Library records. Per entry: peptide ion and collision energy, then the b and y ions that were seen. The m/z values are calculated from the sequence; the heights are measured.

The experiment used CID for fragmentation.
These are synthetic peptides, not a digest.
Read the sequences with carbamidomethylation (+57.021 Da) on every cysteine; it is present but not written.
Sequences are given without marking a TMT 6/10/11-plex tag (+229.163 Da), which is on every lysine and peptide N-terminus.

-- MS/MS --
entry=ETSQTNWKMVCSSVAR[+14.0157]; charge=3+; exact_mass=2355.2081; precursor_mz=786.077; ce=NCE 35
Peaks
260.172 1 (y(2))
359.213 29 (b(1))
396.705 2 (y(7)++)
446.272 4 (y(4))
460.260 17 (b(2))
462.225 3 (y(8)++)
533.304 10 (y(5))
547.292 8 (b(3))
640.854 15 (y(9)++)
675.351 20 (b(4))
693.335 35 (y(6))
717.393 100 (b(8)++)
733.894 32 (y(10)++)
776.399 20 (b(5))
792.403 12 (y(7))
832.448 53 (b(10)++)
841.439 22 (y(12)++)
890.442 26 (b(6))
905.469 20 (y(13)++)
912.463 23 (b(11)++)
923.444 39 (y(8))
948.985 17 (y(14)++)
955.979 11 (b(12)++)
999.509 95 (y(15)++)
1049.029 30 (b(14)++)
1076.521 19 (b(7))
1084.548 82 (b(15)++)
1280.702 10 (y(9))
1466.781 3 (y(10))

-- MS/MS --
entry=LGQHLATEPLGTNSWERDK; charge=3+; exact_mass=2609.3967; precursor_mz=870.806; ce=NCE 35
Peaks
324.206 5 (y(3)++)
333.200 3 (b(4)++)
343.254 4 (b(1))
376.276 18 (y(1))
389.742 3 (b(5)++)
400.276 5 (b(2))
425.261 3 (b(6)++)
475.785 1 (b(7)++)
481.766 3 (y(5)++)
491.303 3 (y(2))
525.282 3 (y(6)++)
528.334 11 (b(3))
540.306 3 (b(8)++)
588.832 4 (b(9)++)
645.374 1 (b(10)++)
647.404 5 (y(3))
661.339 4 (y(9)++)
665.393 13 (b(4))
717.881 1 (y(10)++)
724.409 4 (b(12)++)
766.407 62 (y(11)++)
776.446 3 (y(4))
778.477 16 (b(5))
781.430 4 (b(13)++)
849.514 100 (b(6))
881.452 8 (y(13)++)
916.971 26 (y(14)++)
917.986 5 (b(15)++)
950.562 7 (b(7))
962.526 4 (y(5))
973.513 14 (y(15)++)
982.507 5 (b(16)++)
1042.042 14 (y(16)++)
1049.558 4 (y(6))
1060.558 8 (b(17)++)
1079.605 21 (b(8))
1106.071 1 (y(17)++)
1118.071 41 (b(18)++)
1134.582 7 (y(18)++)
1163.601 4 (y(7))
1176.657 3 (b(9))
1264.648 3 (y(8))
1321.670 1 (y(9))
1531.807 7 (y(11))
1561.854 1 (b(13))

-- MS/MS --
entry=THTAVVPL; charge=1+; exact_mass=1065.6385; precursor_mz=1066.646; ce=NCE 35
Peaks
468.277 2 (b(2))
569.324 5 (b(3))
640.362 16 (b(4))
739.430 58 (b(5))
838.498 100 (b(6))
935.551 2 (b(7))

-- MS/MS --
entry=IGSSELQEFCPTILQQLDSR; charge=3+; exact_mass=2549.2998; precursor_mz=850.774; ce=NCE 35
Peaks
262.151 11 (y(2))
343.254 10 (b(1))
373.693 5 (y(6)++)
377.178 32 (y(3))
400.276 10 (b(2))
430.235 2 (y(7)++)
486.777 3 (y(8)++)
487.308 5 (b(3))
490.262 24 (y(4))
537.301 73 (y(9)++)
574.340 6 (b(4))
585.828 81 (y(10)++)
618.321 39 (y(5))
665.843 65 (y(11)++)
703.382 35 (b(5))
739.377 32 (y(12)++)
746.379 66 (y(6))
803.898 13 (y(13)++)
816.466 47 (b(6))
859.463 100 (y(7))
867.928 5 (y(14)++)
924.470 8 (y(15)++)
944.525 35 (b(7))
972.547 15 (y(8))
988.991 13 (y(16)++)
1032.507 15 (y(17)++)
1073.568 58 (b(8))
1076.023 11 (y(18)++)
1104.534 10 (y(19)++)
1170.648 97 (y(10))
1220.636 53 (b(9))
1330.678 26 (y(11))
1380.667 55 (b(10))
1477.719 3 (b(11))
1606.789 2 (y(13))
1691.851 3 (b(13))
1804.935 3 (b(14))

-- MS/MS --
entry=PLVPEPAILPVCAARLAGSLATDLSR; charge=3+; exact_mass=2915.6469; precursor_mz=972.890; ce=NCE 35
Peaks
375.235 4 (y(3))
440.307 11 (b(2))
539.375 18 (b(3))
765.471 4 (b(5))
879.470 2 (y(17)++)
919.484 1 (y(9))
933.561 2 (b(7))
936.012 1 (y(18)++)
1046.645 1 (b(8))
1076.599 10 (y(21)++)
1103.605 1 (y(11))
1141.120 1 (y(22)++)
1159.729 3 (b(9))
1163.680 1 (b(21)++)
1189.647 100 (y(23)++)
1239.181 9 (y(24)++)
1271.717 18 (b(23)++)
1295.723 2 (y(25)++)
1328.259 1 (b(24)++)
1371.775 3 (b(25)++)

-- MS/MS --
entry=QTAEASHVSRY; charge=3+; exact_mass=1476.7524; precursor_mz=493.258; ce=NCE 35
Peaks
182.081 8 (y(1))
262.645 3 (y(4)++)
331.174 56 (y(5)++)
338.182 4 (y(2))
358.229 6 (b(1))
374.690 24 (y(6)++)
410.209 53 (y(7)++)
425.214 67 (y(3))
459.276 17 (b(2))
474.730 21 (y(8)++)
477.746 50 (b(7)++)
524.283 100 (y(4))
527.280 22 (b(8)++)
530.314 23 (b(3))
560.773 4 (y(10)++)
570.796 6 (b(9)++)
648.847 4 (b(10)++)
659.356 68 (b(4))
661.342 44 (y(5))
730.393 41 (b(5))
748.374 19 (y(6))
817.425 47 (b(6))
819.411 9 (y(7))
948.453 3 (y(8))